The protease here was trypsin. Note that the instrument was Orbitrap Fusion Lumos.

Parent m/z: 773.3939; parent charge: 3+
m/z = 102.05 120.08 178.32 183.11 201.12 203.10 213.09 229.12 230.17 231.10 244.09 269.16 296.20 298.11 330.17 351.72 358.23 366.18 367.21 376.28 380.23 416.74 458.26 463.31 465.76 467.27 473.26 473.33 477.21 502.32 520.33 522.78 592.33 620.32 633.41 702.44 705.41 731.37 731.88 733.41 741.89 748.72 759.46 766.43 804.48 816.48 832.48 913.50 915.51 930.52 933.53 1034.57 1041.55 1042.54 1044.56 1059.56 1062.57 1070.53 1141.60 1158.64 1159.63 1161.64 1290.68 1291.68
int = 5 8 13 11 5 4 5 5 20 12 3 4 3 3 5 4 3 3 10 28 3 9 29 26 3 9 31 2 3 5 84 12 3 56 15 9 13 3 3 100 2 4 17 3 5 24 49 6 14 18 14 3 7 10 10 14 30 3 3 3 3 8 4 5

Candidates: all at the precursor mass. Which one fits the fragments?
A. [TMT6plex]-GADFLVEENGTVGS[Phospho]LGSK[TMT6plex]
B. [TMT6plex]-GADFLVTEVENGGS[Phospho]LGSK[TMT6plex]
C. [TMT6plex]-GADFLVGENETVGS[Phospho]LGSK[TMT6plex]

Choice B ([TMT6plex]-GADFLVTEVENGGS[Phospho]LGSK[TMT6plex]). b and y ions that find a matching peak: 9 for A, 13 for B and 9 for C.

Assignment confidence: very high
Ions assigned: 376.28 [y1+], 463.31 [y2+], 520.33 [y3+], 633.41 [y4+], 358.23 [b2+], 473.26 [b3+], 620.32 [b4+], 733.41 [b5+], 832.48 [b6+], 933.53 [b7+], 1062.57 [b8+], 1161.64 [b9+], 1290.68 [b10+], 502.32 [y3-H2O+], 702.44 [y5-H3PO4+], 351.72 [y5-H3PO4++], 759.46 [y6-H3PO4+], 380.23 [y6-H3PO4++], 816.48 [y7-H3PO4+], 930.52 [y8-H3PO4+], 465.76 [y8-H3PO4++], 1059.56 [y9-H3PO4+], 1158.64 [y10-H3PO4+], 915.51 [b7-H2O+], 1044.56 [b8-H2O+], 592.33 [a4+], 705.41 [a5+], 804.48 [a6+], 1034.57 [a8+], 183.11 [int VT-H2O], 201.12 [int VT], 203.10 [int TE-CO], 213.09 [int TE-H2O], 229.12 [int EV], 231.10 [int TE], 244.09 [int EN], 330.17 [int VTE], 102.05 [imm. E], 120.08 [imm. F], 230.17 [cleaved tag], 1159.63 [y10-H3PO4+ isotope], 1291.68 [b10+ isotope]